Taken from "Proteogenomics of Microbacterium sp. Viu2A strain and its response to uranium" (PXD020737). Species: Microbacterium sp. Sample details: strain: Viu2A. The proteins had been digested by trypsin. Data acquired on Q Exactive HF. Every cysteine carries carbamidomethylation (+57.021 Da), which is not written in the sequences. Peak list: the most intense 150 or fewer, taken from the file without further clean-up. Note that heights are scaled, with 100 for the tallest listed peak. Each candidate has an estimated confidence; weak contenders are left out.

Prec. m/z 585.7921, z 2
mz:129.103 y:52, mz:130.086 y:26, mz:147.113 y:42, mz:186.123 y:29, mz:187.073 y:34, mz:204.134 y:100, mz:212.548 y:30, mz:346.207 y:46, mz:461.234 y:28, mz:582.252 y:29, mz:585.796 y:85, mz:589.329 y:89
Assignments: y1-H2O (129.103), y1-NH3 (130.086), y1 (147.113), y2-H2O (186.123), int. GE (187.073), y2 (204.134), y4 (346.207), y5 (461.234), b6 (582.252), y6 (589.329)
Best match: (pyro)-QAGENVKDAAGK (90%)
Mods: cyclisation to pyroglutamate on the N-terminus
Theoretical neutral mass: 1169.5677 Da
Precursor error: +1.7 ppm
Matched intensity: 81%
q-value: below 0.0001
Observed mass: 1169.570 Da